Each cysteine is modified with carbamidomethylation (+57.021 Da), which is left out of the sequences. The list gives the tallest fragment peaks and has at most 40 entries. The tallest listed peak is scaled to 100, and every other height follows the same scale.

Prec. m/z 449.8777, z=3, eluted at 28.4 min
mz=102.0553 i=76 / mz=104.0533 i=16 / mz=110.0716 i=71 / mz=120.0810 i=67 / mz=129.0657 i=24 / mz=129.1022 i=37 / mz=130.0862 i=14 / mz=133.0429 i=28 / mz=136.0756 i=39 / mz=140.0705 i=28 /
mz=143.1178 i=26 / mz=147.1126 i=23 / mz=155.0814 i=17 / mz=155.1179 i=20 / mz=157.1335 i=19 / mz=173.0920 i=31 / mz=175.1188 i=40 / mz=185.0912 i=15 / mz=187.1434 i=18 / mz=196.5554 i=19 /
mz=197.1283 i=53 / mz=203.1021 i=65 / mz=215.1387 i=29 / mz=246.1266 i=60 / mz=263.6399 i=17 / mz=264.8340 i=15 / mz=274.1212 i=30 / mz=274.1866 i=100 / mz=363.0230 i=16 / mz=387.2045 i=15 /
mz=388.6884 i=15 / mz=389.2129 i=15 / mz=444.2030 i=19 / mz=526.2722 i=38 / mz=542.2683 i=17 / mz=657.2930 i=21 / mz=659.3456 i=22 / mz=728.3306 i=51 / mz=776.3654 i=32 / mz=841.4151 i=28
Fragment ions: {"a1": 102.0553, "imm(H)": 110.0716, "imm(Y)": 136.0756, "y1": 175.1188, "a2": 215.1387, "y4²⁺": 263.6399, "y2": 274.1866, "y6²⁺": 388.6884, "y3": 389.2129, "precursor-NH3³⁺": 444.2030, "y4": 526.2722, "y6": 776.3654}
Proposed peptide: ELEAESYHDVR
Probability correct: 99%
Next best: nothing close
Elemental formula: C57H86N16O22
Calculated monoisotopic mass: 1346.6103 Da
Mass error: +0.7 ppm
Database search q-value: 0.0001
Source protein: Spectrin beta chain (SPTBN2, A0A671YL46)
Organism: Sparus aurata
Measured neutral mass: 1346.611 Da
Likely interfering peptide: TECLLADEHTR [z=3] - y4 542.2683, y5 657.2930, y6 728.3306, y7 841.4151

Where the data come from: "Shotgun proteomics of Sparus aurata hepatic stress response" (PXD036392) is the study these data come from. Taxonomy: Sparus aurata. Conditions of this sample: material: liver; trial: net handling; time: 45 days. The peptides come from proteins digested with trypsin. The experiment used Q Exactive as its mass spectrometer.